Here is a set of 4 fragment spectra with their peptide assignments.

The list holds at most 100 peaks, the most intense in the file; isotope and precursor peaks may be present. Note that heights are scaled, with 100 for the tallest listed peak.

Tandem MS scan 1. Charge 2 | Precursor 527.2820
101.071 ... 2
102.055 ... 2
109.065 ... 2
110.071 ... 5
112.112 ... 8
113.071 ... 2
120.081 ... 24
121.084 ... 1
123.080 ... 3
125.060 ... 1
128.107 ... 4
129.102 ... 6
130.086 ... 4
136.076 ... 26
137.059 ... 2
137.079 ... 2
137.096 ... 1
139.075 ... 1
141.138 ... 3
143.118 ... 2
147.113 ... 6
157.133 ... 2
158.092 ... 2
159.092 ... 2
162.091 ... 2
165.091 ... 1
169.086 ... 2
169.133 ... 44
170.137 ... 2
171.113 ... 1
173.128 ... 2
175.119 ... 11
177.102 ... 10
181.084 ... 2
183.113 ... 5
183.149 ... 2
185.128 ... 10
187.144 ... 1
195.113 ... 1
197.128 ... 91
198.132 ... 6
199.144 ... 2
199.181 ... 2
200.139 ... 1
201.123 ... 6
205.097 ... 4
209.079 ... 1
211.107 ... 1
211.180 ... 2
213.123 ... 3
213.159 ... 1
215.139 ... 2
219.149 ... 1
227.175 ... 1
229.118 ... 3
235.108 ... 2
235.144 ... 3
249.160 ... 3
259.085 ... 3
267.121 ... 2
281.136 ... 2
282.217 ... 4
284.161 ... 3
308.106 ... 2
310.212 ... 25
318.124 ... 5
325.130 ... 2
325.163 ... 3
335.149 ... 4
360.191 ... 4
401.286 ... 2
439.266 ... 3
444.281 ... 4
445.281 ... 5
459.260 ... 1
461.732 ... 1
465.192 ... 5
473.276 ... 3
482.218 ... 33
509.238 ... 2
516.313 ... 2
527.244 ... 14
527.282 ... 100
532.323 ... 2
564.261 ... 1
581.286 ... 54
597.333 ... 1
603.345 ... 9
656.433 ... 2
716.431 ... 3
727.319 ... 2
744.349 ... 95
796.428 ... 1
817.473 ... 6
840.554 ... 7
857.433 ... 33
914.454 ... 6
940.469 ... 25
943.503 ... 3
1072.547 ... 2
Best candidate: (+26)-LGLYVFC(cam)R (85%)
Calculated mass: 1052.5477 Da
Interpreted peaks: y1 = 175.12, y2 = 335.15, y3 = 482.22, y4 = 581.29, y5 = 744.35, y6 = 857.43, y7 = 914.45, b2 = 197.13, b3 = 310.21, b4 = 473.28, y1-NH3 = 158.09, y2-NH3 = 318.12, y3-NH3 = 465.19, y4-NH3 = 564.26, y5-NH3 = 727.32, a1 = 112.11, a2 = 169.13, a3 = 282.22, a4 = 445.28, precursor(2+) = 527.28, int(GL-CO) = 143.12, int(GL) = 171.11, int(FC(cam)) = 308.11, immonium F = 120.08, immonium Y = 136.08, immonium F iso1 = 121.08, immonium Y iso1 = 137.08, a2 iso1 = 170.14, b2 iso1 = 198.13

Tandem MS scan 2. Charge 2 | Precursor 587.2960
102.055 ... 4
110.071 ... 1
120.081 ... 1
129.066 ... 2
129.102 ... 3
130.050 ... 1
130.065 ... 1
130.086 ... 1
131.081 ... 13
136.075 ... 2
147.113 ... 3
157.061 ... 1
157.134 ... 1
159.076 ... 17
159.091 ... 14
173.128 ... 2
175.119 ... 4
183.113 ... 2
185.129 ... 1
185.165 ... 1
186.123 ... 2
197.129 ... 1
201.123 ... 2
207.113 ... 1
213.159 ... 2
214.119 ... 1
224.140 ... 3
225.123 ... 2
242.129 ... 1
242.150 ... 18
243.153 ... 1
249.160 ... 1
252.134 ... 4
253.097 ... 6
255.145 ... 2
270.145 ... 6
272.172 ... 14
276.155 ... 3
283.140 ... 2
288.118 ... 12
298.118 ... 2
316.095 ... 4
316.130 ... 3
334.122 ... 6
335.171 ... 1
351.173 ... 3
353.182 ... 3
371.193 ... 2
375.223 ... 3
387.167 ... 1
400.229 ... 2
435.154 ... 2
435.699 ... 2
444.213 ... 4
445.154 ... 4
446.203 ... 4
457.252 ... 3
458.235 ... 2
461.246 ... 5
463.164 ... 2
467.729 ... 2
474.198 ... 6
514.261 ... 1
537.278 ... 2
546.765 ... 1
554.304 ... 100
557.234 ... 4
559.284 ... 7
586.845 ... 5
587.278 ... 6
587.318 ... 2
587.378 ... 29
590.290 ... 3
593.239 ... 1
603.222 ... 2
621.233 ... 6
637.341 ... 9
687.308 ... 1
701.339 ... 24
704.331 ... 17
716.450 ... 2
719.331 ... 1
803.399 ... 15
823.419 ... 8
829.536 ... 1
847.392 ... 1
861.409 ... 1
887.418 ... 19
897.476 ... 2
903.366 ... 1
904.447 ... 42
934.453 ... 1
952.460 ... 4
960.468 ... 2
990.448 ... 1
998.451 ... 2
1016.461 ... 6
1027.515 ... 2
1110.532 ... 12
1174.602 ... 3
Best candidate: (ac)-NITVNEAQSR (85%)
Calculated mass: 1172.5786 Da
Interpreted peaks: y1 = 175.12, y4 = 461.25, y5 = 590.29, y6 = 704.33, y7 = 803.40, y8 = 904.45, b1 = 157.06, b2 = 270.15, b3 = 371.19, y6-NH3 = 687.31, y8-NH3 = 887.42, b2-H2O = 252.13, b3-H2O = 353.18, a1 = 129.07, a2 = 242.15, immonium E = 102.06, a2 iso1 = 243.15

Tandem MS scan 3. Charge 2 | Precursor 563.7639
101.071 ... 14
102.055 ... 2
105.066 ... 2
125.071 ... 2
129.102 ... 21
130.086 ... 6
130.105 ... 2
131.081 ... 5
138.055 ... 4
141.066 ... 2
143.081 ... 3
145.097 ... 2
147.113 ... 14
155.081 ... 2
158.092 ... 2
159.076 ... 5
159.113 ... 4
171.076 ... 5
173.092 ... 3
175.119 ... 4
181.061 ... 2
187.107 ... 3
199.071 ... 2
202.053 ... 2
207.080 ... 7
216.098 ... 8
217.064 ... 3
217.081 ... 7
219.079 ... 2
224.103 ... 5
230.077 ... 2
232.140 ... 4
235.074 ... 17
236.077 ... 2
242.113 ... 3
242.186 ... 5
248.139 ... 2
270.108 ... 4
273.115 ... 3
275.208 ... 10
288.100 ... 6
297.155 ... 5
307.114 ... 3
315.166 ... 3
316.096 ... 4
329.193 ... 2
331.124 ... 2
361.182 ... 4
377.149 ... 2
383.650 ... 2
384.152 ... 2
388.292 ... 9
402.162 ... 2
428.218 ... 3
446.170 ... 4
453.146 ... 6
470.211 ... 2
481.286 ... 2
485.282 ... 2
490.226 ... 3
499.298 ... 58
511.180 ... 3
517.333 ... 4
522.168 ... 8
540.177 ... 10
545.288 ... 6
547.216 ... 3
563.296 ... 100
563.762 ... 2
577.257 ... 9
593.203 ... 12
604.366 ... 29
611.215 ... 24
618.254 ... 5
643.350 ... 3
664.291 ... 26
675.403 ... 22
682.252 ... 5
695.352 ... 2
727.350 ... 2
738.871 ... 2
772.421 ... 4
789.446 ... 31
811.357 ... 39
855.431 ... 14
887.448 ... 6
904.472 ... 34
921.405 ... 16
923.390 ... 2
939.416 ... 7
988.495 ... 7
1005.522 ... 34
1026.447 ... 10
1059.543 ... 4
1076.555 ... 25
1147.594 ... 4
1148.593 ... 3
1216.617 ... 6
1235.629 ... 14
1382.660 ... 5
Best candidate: VSQFSSEEGR as its M+1 isotope (99%)
Calculated mass: 1124.5098 Da
Interpreted peaks: y1 = 175.12, y2 = 232.14, y3 = 361.18, y4 = 490.23, y5 = 577.26, y6 = 664.29, y7 = 811.36, y8 = 939.42, y8(2+) = 470.21, y9 = 1026.45, b2 = 187.11, b3 = 315.17, y1-NH3 = 158.09, y8-H2O = 921.41, b3-H2O = 297.16, a2 = 159.11, immonium Q = 101.07, immonium E = 102.06

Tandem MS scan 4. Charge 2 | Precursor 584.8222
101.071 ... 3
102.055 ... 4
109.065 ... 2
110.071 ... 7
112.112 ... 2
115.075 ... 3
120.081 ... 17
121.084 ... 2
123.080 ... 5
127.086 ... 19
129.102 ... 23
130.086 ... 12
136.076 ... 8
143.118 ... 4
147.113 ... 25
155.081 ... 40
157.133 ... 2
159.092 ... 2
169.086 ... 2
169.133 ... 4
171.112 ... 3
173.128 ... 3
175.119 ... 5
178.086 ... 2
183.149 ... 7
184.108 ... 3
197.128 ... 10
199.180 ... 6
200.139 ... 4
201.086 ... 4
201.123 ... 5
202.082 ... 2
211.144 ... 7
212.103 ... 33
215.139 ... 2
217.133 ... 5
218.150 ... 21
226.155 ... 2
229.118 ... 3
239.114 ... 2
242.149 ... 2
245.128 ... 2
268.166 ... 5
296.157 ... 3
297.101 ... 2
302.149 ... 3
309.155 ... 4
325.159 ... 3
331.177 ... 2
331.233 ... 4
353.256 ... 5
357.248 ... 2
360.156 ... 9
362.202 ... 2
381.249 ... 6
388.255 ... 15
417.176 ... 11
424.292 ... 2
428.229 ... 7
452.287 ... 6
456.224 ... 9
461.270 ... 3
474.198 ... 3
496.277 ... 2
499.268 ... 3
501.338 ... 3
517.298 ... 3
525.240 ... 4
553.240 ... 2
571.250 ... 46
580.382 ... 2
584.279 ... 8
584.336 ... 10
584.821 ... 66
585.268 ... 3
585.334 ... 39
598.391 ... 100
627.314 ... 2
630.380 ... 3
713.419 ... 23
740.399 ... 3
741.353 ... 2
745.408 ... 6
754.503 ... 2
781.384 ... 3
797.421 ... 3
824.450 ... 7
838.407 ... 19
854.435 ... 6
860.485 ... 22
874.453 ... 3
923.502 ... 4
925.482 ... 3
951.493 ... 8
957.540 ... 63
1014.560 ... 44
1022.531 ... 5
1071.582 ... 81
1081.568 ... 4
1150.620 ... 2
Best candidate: PGGPFDPLGLAK (99%)
Calculated mass: 1167.6288 Da
Peptide ends: one end was not made by the enzyme
Interpreted peaks: y1 = 147.11, y2 = 218.15, y3 = 331.23, y4 = 388.26, y5 = 501.34, y6 = 598.39, y7 = 713.42, y8 = 860.49, y9 = 957.54, y10 = 1014.56, y11 = 1071.58, b2 = 155.08, b3 = 212.10, b4 = 309.16, b5 = 456.22, b6 = 571.25, b8 = 781.38, b9 = 838.41, b10 = 951.49, b11 = 1022.53, y1-H2O = 129.10, y1-NH3 = 130.09, y2-H2O = 200.14, y2-NH3 = 201.12, y10-NH3(2+) = 499.27, b6-H2O = 553.24, a2 = 127.09, a3 = 184.11, a5 = 428.23, a10 = 923.50, precursor(2+) = 584.82, int(LG-CO) = 143.12, int(LG) = 171.11, int(PL-CO) = 183.15, int(PL) = 211.14, int(PF-CO) = 217.13, int(GLA) = 242.15, int(PF) = 245.13, int(PLG) = 268.17, int(GPF) = 302.15, int(PFD) = 360.16, int(PLGL) = 381.25, int(GPFD) = 417.18, int(PLGLA) = 452.29, int(PFDPLG) = 627.31, immonium F = 120.08, immonium F iso1 = 121.08

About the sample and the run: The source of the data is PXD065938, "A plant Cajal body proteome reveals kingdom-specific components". Sampled organism(s): Nicotiana benthamiana. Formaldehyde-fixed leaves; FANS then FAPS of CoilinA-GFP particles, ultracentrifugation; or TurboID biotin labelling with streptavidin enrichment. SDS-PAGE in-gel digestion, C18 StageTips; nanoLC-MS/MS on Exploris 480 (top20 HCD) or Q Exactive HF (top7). Enzymatic digestion was performed using trypsin. Fragments with a clear isotope pattern were recalculated as singly charged ions.